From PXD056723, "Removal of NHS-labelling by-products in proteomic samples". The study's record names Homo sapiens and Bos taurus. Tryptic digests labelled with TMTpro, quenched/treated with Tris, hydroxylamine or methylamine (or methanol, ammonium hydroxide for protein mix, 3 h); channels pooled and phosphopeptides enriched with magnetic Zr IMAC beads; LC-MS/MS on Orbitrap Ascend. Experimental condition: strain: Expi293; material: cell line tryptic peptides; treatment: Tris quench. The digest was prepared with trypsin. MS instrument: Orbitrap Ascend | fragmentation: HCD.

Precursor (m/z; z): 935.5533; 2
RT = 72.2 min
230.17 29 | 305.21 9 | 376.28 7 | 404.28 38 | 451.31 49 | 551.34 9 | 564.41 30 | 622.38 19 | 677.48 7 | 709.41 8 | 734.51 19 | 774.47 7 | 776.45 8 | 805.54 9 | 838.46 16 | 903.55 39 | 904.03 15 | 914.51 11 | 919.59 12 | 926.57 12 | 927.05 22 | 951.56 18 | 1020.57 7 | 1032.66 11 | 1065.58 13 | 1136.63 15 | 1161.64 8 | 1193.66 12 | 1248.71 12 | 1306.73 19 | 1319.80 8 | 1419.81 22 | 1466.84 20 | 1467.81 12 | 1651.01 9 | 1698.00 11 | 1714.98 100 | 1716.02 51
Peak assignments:
  305.21 whole tag
  376.28 a1
  404.28 b1
  451.31 y1
  551.34 b2
  564.41 y2
  622.38 b3
  677.48 y3
  709.41 b4
  734.51 y4
  805.54 y5
  838.46 b5
  919.59 y6
  926.57 precursor-H2O^2
  927.05 precursor-NH3^2
  951.56 b6
  1032.66 y7
  1065.58 b7
  1136.63 b8
  1193.66 b9
  1306.73 b10
  1319.80 y10
  1419.81 b11
  1466.84 y11
Proposed peptide: [TMTpro]-VFASELNAGIIK[TMTpro] (confidence 0.99)
Mods: a TMTpro tag on the N-terminus and a TMTpro tag on K12
Mass error: -16.1 ppm
Explained intensity: 56%
Backbone bonds with an ion: 11 of 11
From protein: Leucine--tRNA ligase, cytoplasmic (LARS1, Q9P2J5)